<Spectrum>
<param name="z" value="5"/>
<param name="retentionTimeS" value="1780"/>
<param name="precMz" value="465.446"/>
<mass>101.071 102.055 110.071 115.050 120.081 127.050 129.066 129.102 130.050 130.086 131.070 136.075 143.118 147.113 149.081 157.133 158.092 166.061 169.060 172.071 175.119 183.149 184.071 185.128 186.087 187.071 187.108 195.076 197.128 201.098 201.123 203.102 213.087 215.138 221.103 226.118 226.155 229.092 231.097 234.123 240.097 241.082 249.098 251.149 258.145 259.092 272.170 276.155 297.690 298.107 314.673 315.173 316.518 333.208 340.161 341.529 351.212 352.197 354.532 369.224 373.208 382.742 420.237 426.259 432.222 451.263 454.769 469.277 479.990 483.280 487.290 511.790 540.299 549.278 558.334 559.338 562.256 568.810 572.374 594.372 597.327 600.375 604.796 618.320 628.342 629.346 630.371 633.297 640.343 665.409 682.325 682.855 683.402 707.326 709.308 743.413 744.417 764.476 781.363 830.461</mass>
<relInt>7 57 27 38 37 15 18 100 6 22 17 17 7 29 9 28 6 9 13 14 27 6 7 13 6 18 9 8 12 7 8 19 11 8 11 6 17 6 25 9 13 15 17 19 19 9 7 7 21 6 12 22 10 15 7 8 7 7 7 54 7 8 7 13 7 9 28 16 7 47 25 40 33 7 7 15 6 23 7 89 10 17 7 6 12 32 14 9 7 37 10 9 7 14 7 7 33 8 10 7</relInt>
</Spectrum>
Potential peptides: {"KVASTLTEEGGGGGGGGGSVAPKPPR": "99%"}
Molecular formula: C97H163N31O35
Theoretical neutral mass: 2322.1928 Da
Bonds covered: 18 of 25
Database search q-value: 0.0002
Organism: Homo sapiens
Residues whose order the peaks leave open: K1-T5, P22-K23
Annotation: 594.372 y5; 102.055 imm E; 369.224 y3; 483.280 y10++; 511.790 y11++; 665.409 y6; 540.299 y12++; 454.769 y9++; 175.119 y1; 487.290 b5; 568.810 y13++; 297.690 y5++; 258.145 internal VAS; 600.375 b6; 469.277 b5-H2O; 333.208 y6++; 172.071 internal GGG; 426.259 y8++; 597.327 y14++; 682.855 y17++; 341.529 y11+++; 764.476 y7; 382.742 y7++; 272.170 y2; 373.208 internal ASTL; 683.402 b7-H2O; 572.374 a6; 351.212 b7++; 830.461 b8; 352.197 y3-NH3; 229.092 internal GGGG; 158.092 y1-NH3

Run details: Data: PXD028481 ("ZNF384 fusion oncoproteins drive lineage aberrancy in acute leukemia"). The specimen is from Homo sapiens. Experimental condition: extract: RIME chromatin immunoprecipitation. The proteins were cleaved with trypsin. Mass spectrometer: Q Exactive. Fragmentation method: HCD.